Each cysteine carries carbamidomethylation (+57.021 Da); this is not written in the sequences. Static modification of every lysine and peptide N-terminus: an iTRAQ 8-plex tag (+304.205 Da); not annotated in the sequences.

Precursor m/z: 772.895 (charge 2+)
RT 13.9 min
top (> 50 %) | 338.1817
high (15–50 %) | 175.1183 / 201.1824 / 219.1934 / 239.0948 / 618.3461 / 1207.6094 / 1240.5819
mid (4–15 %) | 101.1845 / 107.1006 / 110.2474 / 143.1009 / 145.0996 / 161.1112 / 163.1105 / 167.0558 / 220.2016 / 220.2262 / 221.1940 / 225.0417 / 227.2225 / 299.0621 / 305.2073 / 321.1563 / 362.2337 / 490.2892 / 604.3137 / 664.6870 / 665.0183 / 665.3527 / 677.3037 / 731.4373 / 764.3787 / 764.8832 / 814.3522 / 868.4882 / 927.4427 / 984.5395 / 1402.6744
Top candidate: GQQIHSHDYR
Confidence in the match: 0.99
Chemical formula: C59[13C]7H101N22[15N]O20
Calculated monoisotopic mass: 1543.7798 Da
Matched intensity: 54%
Cleavages seen: 7 of 9
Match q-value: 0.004
Measured neutral mass: 1543.775 Da
Order taken from the database: S6-D8
Assigned peaks: y2 at 338.1817 | y1 at 175.1183 | b3 at 618.3461 | b8 at 1207.6094 | b2 at 490.2892 | y5 at 677.3037 | b1 at 362.2337 | b4 at 731.4373 | b5 at 868.4882 | y7 at 927.4427 | precursor-NH3(2+) iso1 at 764.8832 | y2-NH3 at 321.1563 | precursor-NH3(2+) at 764.3787 | b8(2+) at 604.3137 | y6 at 814.3522

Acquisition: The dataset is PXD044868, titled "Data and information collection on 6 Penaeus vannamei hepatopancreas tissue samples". Sample: Penaeus vannamei. Recorded for this sample: material: hepatopancreas; treatment: white spot syndrome virus infection; time: 12 h post infection. Protease for the digest: trypsin. The instrument in this experiment was Q Exactive HF.